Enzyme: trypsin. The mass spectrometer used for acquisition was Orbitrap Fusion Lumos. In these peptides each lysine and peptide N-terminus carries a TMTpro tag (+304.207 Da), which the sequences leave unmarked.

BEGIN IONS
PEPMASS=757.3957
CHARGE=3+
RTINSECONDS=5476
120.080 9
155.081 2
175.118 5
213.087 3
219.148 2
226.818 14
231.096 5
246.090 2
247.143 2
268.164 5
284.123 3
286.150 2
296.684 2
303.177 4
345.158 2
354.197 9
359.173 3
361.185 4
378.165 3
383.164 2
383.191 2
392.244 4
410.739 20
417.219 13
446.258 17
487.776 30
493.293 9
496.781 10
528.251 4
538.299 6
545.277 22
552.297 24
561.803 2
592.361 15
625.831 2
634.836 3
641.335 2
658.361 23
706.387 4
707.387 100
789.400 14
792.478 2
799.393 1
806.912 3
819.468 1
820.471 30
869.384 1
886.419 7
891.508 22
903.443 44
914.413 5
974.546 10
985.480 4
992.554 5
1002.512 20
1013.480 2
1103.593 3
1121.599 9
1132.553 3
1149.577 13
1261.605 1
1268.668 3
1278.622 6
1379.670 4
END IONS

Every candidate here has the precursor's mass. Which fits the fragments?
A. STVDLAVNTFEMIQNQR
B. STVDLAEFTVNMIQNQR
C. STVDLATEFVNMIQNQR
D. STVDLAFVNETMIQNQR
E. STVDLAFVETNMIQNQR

C, STVDLATEFVNMIQNQR. How many b and y ions does each candidate match? 13 for A, 17 for B, 20 for C, 13 for D and 14 for E.

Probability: 99%
Ions assigned:
m/z 707.39: b4
m/z 903.44: y7
m/z 820.47: b5
m/z 658.36: y5
m/z 891.51: b6
m/z 545.28: y4
m/z 1002.51: y8
m/z 592.36: b3
m/z 789.40: y6
m/z 1149.58: y9
m/z 417.22: y3
m/z 974.55: b7-H2O
m/z 120.08: immonium F
m/z 1121.60: b8
m/z 493.29: b2
m/z 886.42: y7-NH3
m/z 1278.62: y10
m/z 992.55: b7
m/z 175.12: y1
m/z 231.10: internal-TE
m/z 392.24: b1
m/z 303.18: y2
m/z 528.25: y4-NH3
m/z 1379.67: y11
m/z 985.48: y8-NH3
m/z 361.19: internal-FVN
m/z 213.09: internal-TE-H2O
m/z 1103.59: b8-H2O
m/z 1268.67: b9
m/z 1132.55: y9-NH3
m/z 359.17: internal-NMI
m/z 378.17: internal-TEF
m/z 246.09: internal-NM
m/z 286.15: y2-NH3
m/z 641.34: y5-NH3
m/z 219.15: internal-FV-CO
m/z 247.14: internal-FV
m/z 345.16: internal-VNM
m/z 792.48: a5
m/z 1261.61: y10-NH3